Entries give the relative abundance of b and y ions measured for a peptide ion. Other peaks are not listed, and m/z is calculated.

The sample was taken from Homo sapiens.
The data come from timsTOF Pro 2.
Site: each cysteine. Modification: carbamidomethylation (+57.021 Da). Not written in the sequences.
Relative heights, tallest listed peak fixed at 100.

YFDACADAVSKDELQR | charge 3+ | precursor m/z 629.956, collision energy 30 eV
311.139	27 [b2]
394.717	22 [y6++]
416.262	30 [y3]
426.166	31 [b3]
438.233	48 [y7++]
487.767	19 [y8++]
497.203	21 [b4]
523.285	30 [y9++]
545.304	95 [y4]
616.318	100 [y11++]
657.234	35 [b5]
660.331	25 [y5]
696.333	38 [y12++]
731.851	33 [y13++]
789.365	60 [y14++]
862.899	33 [y15++]
875.458	43 [y7]
914.335	28 [b8]
974.527	27 [y8]
1045.564	29 [y9]
1160.591	24 [y10]
1231.628	44 [y11]

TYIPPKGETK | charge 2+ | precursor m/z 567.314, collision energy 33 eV
265.118	30 [b2]
378.202	17 [b3]
434.225	17 [y4]
562.320	17 [y5]
572.308	9 [b5]
659.372	66 [y6]
756.425	100 [y7]
757.424	18 [b7]
869.509	16 [y8]
886.467	22 [b8]
1032.572	8 [y9]

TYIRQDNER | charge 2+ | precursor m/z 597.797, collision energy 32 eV
265.118	33 [b2]
304.162	66 [y2]
378.202	41 [b3]
418.204	100 [y3]
533.231	72 [y4]
534.303	28 [b4]
661.290	27 [y5]
777.389	26 [b6]
891.432	24 [b7]
1020.474	26 [b8]
1093.538	26 [y8]

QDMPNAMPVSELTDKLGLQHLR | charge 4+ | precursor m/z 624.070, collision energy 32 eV
288.203	9 [y2]
375.133	17 [b3]
425.262	32 [y3]
472.186	29 [b4]
482.806	9 [y8++]
540.320	22 [y9++]
553.320	35 [y4]
586.229	24 [b5]
590.844	72 [y10++]
647.385	9 [y11++]
657.266	38 [b6]
666.405	33 [y5]
711.907	21 [y12++]
723.426	81 [y6]
755.423	45 [y13++]
788.307	19 [b7]
804.957	10 [y14++]
836.510	16 [y7]
853.483	100 [y15++]
964.605	83 [y8]
1079.632	9 [y9]
1180.680	34 [y10]
1293.764	10 [y11]
1422.806	23 [y12]
1509.838	28 [y13]

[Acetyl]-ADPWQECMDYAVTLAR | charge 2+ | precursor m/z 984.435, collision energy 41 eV
326.135	87 [b3]
359.240	50 [y3]
460.288	100 [y4]
512.214	81 [b4]
559.356	51 [y5]
630.393	70 [y6]
640.273	60 [b5]
769.315	72 [b6]
793.457	73 [y7]
908.484	63 [y8]
929.346	11 [b7]
1039.524	14 [y9]
1175.413	34 [b9]
1199.555	57 [y10]
1328.597	25 [y11]
1338.477	39 [b10]
1409.514	10 [b11]
1456.656	52 [y12]

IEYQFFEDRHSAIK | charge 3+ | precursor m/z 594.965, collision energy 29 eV
243.134	20 [b2]
331.234	26 [y3]
413.730	8 [y7++]
418.266	13 [y4]
551.786	15 [y9++]
555.325	26 [y5]
614.785	30 [b9++]
625.320	100 [y10++]
681.324	29 [b5]
689.349	34 [y11++]
711.426	28 [y6]
762.349	32 [b12++]
770.881	37 [y12++]
818.891	20 [b13++]
826.453	27 [y7]
835.402	37 [y13++]
955.496	6 [y8]
1102.564	14 [y9]
1249.632	42 [y10]

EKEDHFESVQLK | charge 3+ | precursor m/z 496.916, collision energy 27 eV
260.197	84 [y2]
388.255	63 [y3]
393.674	22 [b6++]
487.324	37 [y4]
494.267	85 [y8++]
501.712	56 [b8++]
551.246	65 [b9++]
551.780	100 [y9++]
574.356	88 [y5]
616.301	31 [y10++]
680.349	97 [y11++]
703.398	57 [y6]
1229.543	15 [b10]

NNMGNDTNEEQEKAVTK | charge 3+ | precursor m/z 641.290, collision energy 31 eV
360.134	71 [b3]
418.266	42 [y4]
546.361	18 [y5]
638.823	18 [y11++]
675.404	42 [y6]
696.336	58 [y12++]
781.868	96 [y14++]
803.462	82 [y7]
847.388	84 [y15++]
888.379	100 [b16++]
932.505	18 [y8]

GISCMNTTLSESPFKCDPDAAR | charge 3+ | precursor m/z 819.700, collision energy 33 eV
258.145	28 [b3]
317.193	31 [y3]
418.175	24 [b4]
466.716	37 [y8++]
529.273	100 [y5]
540.251	45 [y9++]
549.216	48 [b5]
588.777	40 [y10++]
632.293	45 [y11++]
644.300	7 [y6]
663.259	11 [b6]
696.814	42 [y12++]
740.330	21 [y13++]
764.307	23 [b7]
796.872	29 [y14++]
804.331	14 [y7]
847.396	15 [y15++]
865.354	16 [b8]
897.920	34 [y16++]
932.425	13 [y8]
954.941	97 [y17++]
964.913	19 [b17++]
1020.462	51 [y18++]
1065.470	16 [b10]
1070.953	5 [b19++]
1079.494	34 [y9]
1100.477	36 [y19++]
1106.471	14 [b20++]
1143.993	40 [y20++]
1194.513	5 [b11]
1263.579	6 [y11]
1479.653	6 [y13]

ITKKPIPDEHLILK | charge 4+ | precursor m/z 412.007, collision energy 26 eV
373.281	29 [y3]
376.737	100 [y6++]
482.777	62 [y8++]
486.365	51 [y4]
568.382	45 [b5]
623.424	42 [y5]
867.493	51 [y7]

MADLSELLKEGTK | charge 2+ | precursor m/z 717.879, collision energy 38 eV
305.182	22 [y3]
318.112	100 [b3]
434.225	30 [y4]
518.228	24 [b5]
562.320	73 [y5]
647.271	35 [b6]
675.404	45 [y6]
788.488	37 [y7]
873.439	7 [b8]
917.530	53 [y8]
1004.562	39 [y9]
1117.646	16 [y10]
1232.673	26 [y11]
1303.710	7 [y12]